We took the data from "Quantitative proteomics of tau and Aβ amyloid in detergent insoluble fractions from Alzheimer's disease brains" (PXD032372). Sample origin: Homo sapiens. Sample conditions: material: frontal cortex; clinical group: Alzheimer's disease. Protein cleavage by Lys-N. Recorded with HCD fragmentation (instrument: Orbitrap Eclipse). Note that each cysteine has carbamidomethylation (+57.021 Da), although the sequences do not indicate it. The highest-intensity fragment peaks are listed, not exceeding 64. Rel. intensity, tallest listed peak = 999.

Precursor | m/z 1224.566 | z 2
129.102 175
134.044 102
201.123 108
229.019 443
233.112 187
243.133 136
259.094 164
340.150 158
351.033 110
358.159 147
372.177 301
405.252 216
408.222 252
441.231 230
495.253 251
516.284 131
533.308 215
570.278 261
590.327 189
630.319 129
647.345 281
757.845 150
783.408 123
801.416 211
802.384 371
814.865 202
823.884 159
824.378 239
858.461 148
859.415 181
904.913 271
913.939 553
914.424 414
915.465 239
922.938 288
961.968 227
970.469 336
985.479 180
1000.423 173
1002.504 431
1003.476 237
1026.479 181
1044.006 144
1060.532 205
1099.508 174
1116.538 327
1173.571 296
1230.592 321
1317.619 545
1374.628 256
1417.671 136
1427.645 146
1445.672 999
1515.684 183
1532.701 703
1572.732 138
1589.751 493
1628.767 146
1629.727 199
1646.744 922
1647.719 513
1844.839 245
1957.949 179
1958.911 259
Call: KLYQGGPGGGSGGGGSGASGGPTIEEVD
Reliability: high
Modifications: none
Elemental formula: C101H158N30O41
Explained intensity: 81%
Backbone bonds with an ion: 22 of 27
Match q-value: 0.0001
Protein match: Heat shock-related 70 kDa protein 2 (HSPA2, P54652)
Taxon: Homo sapiens
Fragment assignments:
129.102 175 unassigned
134.044 102 y(1)
201.123 108 unassigned
229.019 443 unassigned
233.112 187 y(2)
243.133 136 IE internal
259.094 164 EE internal
340.150 158 EEV-H2O internal
351.033 110 unassigned
358.159 147 EEV internal
372.177 301 IEE internal
405.252 216 b(3)
408.222 252 unassigned
441.231 230 unassigned
495.253 251 unassigned
516.284 131 b(4)-NH3
533.308 215 b(4)
570.278 261 PTIEE internal
590.327 189 b(5)
630.319 129 b(6)-NH3
647.345 281 b(6)
757.845 150 b(19)-H2O(2+)
783.408 123 b(8)-H2O
801.416 211 b(8)
802.384 371 y(7)
814.865 202 b(21)-H2O(2+)
823.884 159 b(21)(2+)
824.378 239 unassigned
858.461 148 b(9)
859.415 181 y(8)
904.913 271 unassigned
913.939 553 b(23)-H2O(2+)
914.424 414 b(23)-NH3(2+)
915.465 239 b(10)
922.938 288 b(23)(2+)
961.968 227 unassigned
970.469 336 b(24)-H2O(2+)
985.479 180 b(11)-NH3
1000.423 173 unassigned
1002.504 431 b(11)
1003.476 237 y(10)
1026.479 181 unassigned
1044.006 144 b(25)(2+)
1060.532 205 unassigned
1099.508 174 b(13)-NH3
1116.538 327 b(13)
1173.571 296 b(14)
1230.592 321 b(15)
1317.619 545 b(16)
1374.628 256 b(17)
1417.671 136 unassigned
1427.645 146 b(18)-H2O
1445.672 999 b(18)
1515.684 183 b(19)-NH3
1532.701 703 b(19)
1572.732 138 b(20)-NH3
1589.751 493 b(20)
1628.767 146 b(21)-H2O
1629.727 199 b(21)-NH3
1646.744 922 b(21)
1647.719 513 y(20)
1844.839 245 b(23)
1957.949 179 b(24)
1958.911 259 unassigned